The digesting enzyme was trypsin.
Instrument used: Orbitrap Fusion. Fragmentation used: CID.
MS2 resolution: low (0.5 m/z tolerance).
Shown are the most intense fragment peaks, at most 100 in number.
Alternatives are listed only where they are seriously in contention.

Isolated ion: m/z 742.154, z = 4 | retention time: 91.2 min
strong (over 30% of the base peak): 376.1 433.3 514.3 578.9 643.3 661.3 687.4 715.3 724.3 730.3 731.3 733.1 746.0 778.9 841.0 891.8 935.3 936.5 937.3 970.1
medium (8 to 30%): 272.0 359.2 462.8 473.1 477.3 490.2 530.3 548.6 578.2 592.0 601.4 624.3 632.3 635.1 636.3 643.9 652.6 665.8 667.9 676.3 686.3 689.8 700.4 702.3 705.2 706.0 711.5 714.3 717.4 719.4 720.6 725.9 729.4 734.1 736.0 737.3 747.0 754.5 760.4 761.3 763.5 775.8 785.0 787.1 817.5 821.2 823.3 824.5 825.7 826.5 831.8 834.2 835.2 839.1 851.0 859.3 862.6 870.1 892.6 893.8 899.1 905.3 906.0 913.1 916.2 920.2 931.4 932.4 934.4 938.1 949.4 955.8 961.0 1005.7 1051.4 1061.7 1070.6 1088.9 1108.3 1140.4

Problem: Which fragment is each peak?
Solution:
b13++	841.0
b4	730.3
y9++	643.3
y7++	514.3
y4	687.4
b15++	970.1
y12++	778.9
b11-H2O++ or y18+++	746.0
y14++	891.8
y8++	578.9
y15++	935.3
b4 13C	731.3
y1	376.1
y11++	729.4
y2	477.3
b16++	1005.7
b2	473.1
b1 or y1-NH3	359.2

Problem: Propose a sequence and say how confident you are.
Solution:
- [+229.1629]-ENQEPLRSPEVGDEEALRPLTK[+229.1629]	0.99

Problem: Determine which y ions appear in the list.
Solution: y1, y2, y4, y7, y8, y9, y11, y12, y14 and y15.